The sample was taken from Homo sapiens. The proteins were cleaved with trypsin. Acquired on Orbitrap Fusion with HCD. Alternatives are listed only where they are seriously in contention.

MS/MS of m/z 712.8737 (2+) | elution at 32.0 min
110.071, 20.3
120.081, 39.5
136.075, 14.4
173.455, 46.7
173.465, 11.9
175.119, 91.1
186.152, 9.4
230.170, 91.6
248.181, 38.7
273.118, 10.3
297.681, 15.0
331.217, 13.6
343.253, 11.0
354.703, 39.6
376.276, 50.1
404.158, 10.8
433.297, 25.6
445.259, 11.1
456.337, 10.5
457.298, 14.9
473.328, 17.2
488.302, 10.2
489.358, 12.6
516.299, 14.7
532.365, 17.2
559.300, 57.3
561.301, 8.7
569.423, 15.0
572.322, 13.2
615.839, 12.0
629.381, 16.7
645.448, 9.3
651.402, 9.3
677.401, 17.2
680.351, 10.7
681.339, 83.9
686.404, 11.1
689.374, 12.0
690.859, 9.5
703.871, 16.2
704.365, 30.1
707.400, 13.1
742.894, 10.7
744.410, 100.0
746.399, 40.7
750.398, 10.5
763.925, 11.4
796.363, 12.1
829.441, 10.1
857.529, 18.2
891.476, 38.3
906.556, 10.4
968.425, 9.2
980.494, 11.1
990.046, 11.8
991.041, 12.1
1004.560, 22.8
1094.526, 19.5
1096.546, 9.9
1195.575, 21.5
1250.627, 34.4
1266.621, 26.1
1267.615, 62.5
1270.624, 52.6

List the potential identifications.
1. [TMT6plex]-TNAIDFLMDR - very high

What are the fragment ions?
y1 +R 175.12, y5 681.34, y6 +D 796.36, y8 +AI 980.49, y9 +N 1094.53, b1 +[TMT6plex]-T 331.22, b2 +N 445.26, b3 +A 516.30, b4 +I 629.38, b5 +D 744.41, b6 +F 891.48, b7 +L 1004.56, b9 +MD 1250.63, y2-NH3 273.12, y3-NH3 404.16, a3 488.30, parent-H2O++ 703.87, parent-NH3++ 704.37, immonium F 120.08, cleaved tag 230.17

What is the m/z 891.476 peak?
What appears at m/z 891.476 is b6, namely the first 6 residues (TNAIDF), charge 1+.

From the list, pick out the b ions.
b1, b2, b3, b4, b5, b6, b7 and b9.